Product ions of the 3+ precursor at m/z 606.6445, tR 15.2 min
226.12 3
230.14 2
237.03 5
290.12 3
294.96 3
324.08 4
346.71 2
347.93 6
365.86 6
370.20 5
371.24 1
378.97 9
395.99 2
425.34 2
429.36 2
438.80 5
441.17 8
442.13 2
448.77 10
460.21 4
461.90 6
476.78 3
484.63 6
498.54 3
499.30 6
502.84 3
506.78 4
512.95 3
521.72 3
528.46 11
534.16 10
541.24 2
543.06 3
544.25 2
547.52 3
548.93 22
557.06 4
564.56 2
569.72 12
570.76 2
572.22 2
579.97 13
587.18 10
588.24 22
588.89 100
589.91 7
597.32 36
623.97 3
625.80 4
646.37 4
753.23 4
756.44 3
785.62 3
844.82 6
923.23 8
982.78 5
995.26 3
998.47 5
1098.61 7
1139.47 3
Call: TM[+15.9949]GHAGAIVSGSSGTAAAKK
How sure: 90%
Chemical formula: C74H128N24O27S | Share of listed intensity explained: 33% | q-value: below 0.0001 | Taxon: Cutibacterium granulosum | Order not fixed by the main ion series: T1-M2, G3-A7, I8-G11, G14-K20
Interpreted peaks:
y13^2 588.89
y13-H2O^2 579.97
b12-H2O^2 534.16
b13^2 587.18
b11 998.47
y7 646.37
y18^2 785.62

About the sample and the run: Source organism: Cutibacterium granulosum DSM 20700. Protein cleavage by trypsin. Acquired on Orbitrap Fusion Lumos with CID. Low-resolution MS/MS; allow 0.5 m/z on fragment masses.